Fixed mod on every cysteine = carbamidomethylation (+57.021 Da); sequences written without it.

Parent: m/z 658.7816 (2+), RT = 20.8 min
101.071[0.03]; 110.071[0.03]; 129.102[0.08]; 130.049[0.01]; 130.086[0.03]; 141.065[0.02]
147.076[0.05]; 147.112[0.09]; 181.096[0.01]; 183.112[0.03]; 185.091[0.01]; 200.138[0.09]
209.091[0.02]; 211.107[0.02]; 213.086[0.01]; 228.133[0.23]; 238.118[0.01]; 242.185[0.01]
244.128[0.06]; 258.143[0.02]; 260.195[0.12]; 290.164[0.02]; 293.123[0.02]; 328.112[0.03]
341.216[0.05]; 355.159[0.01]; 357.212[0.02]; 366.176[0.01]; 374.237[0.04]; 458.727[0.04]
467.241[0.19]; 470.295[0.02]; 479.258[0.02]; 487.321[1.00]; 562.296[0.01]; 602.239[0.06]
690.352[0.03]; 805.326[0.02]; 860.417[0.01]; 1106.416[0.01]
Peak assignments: {"147.112": "y1 +K", "805.326": "y7", "1106.416": "y10 +DDA", "602.239": "y11(2+) +P", "129.102": "y1-H2O", "130.086": "y1-NH3", "258.143": "y2-NH3", "101.071": "imm(Q)"}
Putative peptide: IPDDAGDDENQK
P(correct): 0.90
Monoisotopic mass: 1315.5528 Da | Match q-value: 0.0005

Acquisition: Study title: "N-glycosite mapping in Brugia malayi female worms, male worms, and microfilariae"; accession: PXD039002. The sample under study is from Brugia malayi. Experimental condition: material: microfilariae; time: microfilariae; treatment: PNGase F deglycosylation in 18O water; extract: total tryptic peptides (no enrichment). Digested with trypsin. The instrument was Q Exactive, and the fragmentation method was HCD.